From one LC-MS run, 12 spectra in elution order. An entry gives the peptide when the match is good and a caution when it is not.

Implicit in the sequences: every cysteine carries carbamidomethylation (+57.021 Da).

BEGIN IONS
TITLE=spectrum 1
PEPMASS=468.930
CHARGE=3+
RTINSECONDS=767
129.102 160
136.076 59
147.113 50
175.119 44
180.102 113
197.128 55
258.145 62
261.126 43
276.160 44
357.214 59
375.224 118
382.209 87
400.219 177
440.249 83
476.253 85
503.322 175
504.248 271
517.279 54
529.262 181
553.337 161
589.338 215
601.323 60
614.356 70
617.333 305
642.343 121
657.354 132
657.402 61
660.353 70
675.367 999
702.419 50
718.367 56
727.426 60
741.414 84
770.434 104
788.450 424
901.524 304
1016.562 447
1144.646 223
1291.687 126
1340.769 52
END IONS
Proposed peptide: LM[Oxidation]KDILGDKVEK
P(correct): 0.99
PTMs: oxidation on M2
Monoisotopic mass: 1403.7694 Da
Explained intensity: 81%
Annotated peaks:
675.37	y6
1016.56	y9
788.45	y7
617.33	b5
901.52	y8
504.25	b4
1144.65	y10
589.34	a5
400.22	internal GDKV
503.32	y4
553.34	b5-CH4SO
129.10	y1-H2O
657.35	y6-H2O
1291.69	y11
375.22	y3
770.43	y7-H2O
476.25	a4
440.25	b4-CH4SO
258.15	y2-H2O
601.32	y5-NH3
357.21	y3-H2O
197.13	b2-CH4SO
147.11	y1
276.16	y2
261.13	b2

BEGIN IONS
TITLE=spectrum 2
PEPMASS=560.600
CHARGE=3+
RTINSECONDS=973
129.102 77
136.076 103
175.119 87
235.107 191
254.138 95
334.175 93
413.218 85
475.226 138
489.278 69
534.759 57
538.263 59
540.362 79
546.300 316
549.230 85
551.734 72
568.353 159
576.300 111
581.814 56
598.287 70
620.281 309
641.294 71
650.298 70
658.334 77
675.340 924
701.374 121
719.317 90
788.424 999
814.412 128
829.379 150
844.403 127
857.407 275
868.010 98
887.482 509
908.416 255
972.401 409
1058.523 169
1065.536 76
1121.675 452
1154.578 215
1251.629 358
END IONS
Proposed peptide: GRGILAMDESNATCGK
P(correct): 0.60
Annotated peaks:
568.35	b6
814.41	b8
719.32	y7-H2O
540.36	a6
129.10	y1-H2O
650.30	y6

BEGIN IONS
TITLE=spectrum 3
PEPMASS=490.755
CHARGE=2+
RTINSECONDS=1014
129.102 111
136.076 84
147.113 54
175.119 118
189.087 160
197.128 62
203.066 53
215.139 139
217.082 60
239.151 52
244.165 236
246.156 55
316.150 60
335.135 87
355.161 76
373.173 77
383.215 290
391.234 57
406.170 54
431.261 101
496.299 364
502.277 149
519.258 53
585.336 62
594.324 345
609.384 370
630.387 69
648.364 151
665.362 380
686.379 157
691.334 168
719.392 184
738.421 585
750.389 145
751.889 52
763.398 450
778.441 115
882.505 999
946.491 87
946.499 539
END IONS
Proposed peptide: SDLAYGNLK
P(correct): 0.99
PTMs: none
Monoisotopic mass: 979.4975 Da
Explained intensity: 18%
Annotated peaks:
665.36	y6
594.32	y5
778.44	y7
129.10	y1-H2O
431.26	y4
136.08	immonium Y
316.15	b3
147.11	y1
203.07	b2

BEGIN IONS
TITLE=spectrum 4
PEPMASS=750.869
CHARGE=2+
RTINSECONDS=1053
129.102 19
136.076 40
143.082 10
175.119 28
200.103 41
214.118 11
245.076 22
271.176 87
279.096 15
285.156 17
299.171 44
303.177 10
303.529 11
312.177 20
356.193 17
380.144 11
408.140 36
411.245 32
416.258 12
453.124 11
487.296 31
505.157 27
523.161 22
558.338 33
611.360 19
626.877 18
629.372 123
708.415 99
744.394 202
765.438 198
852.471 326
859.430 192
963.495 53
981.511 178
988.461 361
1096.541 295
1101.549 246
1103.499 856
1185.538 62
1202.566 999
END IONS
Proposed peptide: AAGVVDEDDAAALQR
P(correct): 0.99
PTMs: none
Monoisotopic mass: 1499.7216 Da
Explained intensity: 65%
Annotated peaks:
1202.57	y11
1103.50	y10
988.46	y9
744.39	y7
859.43	y8
629.37	y6
271.18	a4
1185.54	y11-NH3
299.17	b4
200.10	b3
558.34	y5
487.30	y4
175.12	y1
245.08	internal DE
416.26	y3
214.12	internal AAA
303.18	y2
143.08	b2

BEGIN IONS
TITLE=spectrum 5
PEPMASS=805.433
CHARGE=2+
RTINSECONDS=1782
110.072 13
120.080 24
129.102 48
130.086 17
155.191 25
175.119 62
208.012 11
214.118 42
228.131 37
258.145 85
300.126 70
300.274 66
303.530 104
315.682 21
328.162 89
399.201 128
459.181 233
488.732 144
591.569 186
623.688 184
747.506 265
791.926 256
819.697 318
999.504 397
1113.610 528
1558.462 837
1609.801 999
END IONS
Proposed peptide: VNNAVLFDKAVYEK
P(correct): 0.90
PTMs: none
Monoisotopic mass: 1608.8512 Da
Explained intensity: 16%
Annotated peaks:
999.50	y8
399.20	b4
328.16	b3
258.15	y2-H2O
129.10	y1-H2O
214.12	b2
120.08	immonium F
130.09	y1-NH3

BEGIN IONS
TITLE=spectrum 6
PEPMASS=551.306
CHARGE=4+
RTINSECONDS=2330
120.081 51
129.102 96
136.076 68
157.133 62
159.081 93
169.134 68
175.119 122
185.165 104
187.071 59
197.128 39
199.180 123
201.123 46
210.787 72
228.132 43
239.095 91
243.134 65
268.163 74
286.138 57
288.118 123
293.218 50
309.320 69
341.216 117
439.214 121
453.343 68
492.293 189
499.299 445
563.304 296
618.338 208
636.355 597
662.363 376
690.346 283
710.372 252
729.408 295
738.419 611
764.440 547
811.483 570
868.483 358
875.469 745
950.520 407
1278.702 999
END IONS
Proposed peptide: VLTGEVEPVAGTVWKHPNLR
P(correct): 0.90
PTMs: none
Monoisotopic mass: 2201.1957 Da
Explained intensity: 47%
Annotated peaks:
1278.70	y11
636.36	y5
764.44	y6
499.30	y4
950.52	y7
729.41	y13-NH3(2+)
710.37	b7-H2O
288.12	internal TGE
175.12	y1
185.17	a2
268.16	internal PVA
169.13	internal PV-CO
187.07	internal GE
286.14	internal GEV
201.12	internal TV
228.13	internal NL
197.13	internal PV

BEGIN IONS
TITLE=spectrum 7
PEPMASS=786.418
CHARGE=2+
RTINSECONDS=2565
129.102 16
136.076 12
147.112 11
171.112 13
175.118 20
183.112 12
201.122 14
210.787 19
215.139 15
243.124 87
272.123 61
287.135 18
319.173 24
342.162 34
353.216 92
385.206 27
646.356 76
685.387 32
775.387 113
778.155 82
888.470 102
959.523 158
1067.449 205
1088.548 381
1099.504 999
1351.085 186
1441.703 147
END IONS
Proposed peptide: VGDVLEAIEGGADKAK
P(correct): 0.90
PTMs: none
Monoisotopic mass: 1570.8203 Da
Explained intensity: 32%
Annotated peaks:
1088.55	y11
959.52	y10
775.39	y8
888.47	y9
646.36	y7
272.12	b3
385.21	internal GDVL
129.10	a2
201.12	y2-NH3
147.11	y1

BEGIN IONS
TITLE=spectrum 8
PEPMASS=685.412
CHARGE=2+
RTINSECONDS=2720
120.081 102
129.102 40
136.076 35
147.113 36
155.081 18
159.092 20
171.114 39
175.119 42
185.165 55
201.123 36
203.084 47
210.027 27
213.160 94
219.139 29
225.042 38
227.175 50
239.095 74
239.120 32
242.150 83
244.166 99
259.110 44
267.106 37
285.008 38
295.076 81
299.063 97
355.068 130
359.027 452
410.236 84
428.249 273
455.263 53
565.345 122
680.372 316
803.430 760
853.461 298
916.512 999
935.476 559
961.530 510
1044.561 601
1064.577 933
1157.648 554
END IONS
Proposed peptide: VLIQITQNLATR
P(correct): 0.90
PTMs: none
Monoisotopic mass: 1368.8089 Da
Explained intensity: 39%
Annotated peaks:
916.51	y8
803.43	y7
1044.56	y9
1157.65	y10
213.16	b2
185.17	a2
175.12	y1

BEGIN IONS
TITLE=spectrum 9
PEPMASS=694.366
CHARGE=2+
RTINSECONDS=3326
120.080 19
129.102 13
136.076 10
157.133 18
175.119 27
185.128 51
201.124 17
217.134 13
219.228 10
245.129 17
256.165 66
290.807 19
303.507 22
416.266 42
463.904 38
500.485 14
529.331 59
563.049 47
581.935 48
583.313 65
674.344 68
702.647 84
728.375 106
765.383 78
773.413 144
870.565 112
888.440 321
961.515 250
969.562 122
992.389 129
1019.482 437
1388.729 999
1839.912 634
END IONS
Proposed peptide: LAALMDVEEGALR
P(correct): 0.99
PTMs: none
Monoisotopic mass: 1386.7177 Da
Explained intensity: 28%
Annotated peaks:
1019.48	y9
888.44	y8
773.41	y7
674.34	y6
256.17	b3
185.13	b2
175.12	y1
157.13	a2

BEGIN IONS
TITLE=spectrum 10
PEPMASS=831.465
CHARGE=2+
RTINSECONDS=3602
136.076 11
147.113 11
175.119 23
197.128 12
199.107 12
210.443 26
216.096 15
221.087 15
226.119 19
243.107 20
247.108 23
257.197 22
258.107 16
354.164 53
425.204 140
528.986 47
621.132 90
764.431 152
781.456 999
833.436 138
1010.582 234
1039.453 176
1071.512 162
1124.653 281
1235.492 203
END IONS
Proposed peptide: [Gln->pyro-Glu]-QLEALNTKPPGELLR
P(correct): 0.90
PTMs: cyclisation to pyroglutamate on the N-terminus
Monoisotopic mass: 1660.9148 Da
Explained intensity: 66%
Annotated peaks:
781.46	y7
1124.65	y10
1010.58	y9
764.43	y7-NH3
425.20	b4
354.16	b3
175.12	y1
216.10	internal NT
197.13	a2

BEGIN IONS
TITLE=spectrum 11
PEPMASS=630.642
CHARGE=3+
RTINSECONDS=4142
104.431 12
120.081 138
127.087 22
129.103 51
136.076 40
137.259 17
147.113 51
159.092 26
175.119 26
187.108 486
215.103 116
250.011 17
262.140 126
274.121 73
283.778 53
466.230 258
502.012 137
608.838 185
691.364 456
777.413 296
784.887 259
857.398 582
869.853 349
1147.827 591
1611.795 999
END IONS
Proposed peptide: DVETFAM[Oxidation]RFPTIGFDK
P(correct): 0.90
PTMs: oxidation on M7
Monoisotopic mass: 1888.9029 Da
Explained intensity: 28%
Annotated peaks:
187.11	a2
777.41	y7
466.23	y4
120.08	immonium F
262.14	y2
215.10	b2
147.11	y1
129.10	y1-H2O

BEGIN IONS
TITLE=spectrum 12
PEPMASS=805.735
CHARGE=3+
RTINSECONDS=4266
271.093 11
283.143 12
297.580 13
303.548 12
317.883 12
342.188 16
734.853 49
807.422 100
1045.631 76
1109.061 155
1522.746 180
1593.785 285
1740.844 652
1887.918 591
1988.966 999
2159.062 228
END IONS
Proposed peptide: GAAGGLTFFAPSEERLESGLYSR
P(correct): 0.90
PTMs: none
Monoisotopic mass: 2414.1866 Da
Explained intensity: 87%
Annotated peaks:
1988.97	y17
1740.84	y15
1887.92	y16
1593.79	y14
2159.06	y19
1522.75	y13

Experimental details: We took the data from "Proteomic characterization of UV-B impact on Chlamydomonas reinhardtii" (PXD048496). Taxonomy: Chlamydomonas reinhardtii. The study examines how UV-B exposure changes the proteome of the green alga Chlamydomonas reinhardtii, with attention to photoprotection and light-harvesting complex proteins. Cells were exposed to UV-B or kept under a UV-B-blocking filter, both under dim white light, for 16 h, in three biological replicates each. Conditions of this sample: material: cells, membrane-enriched pellet; treatment: control (UV-B blocked); time: 16 h; medium: High Salt Medium. Protease for the digest: trypsin. Analysis was carried out on Q Exactive HF.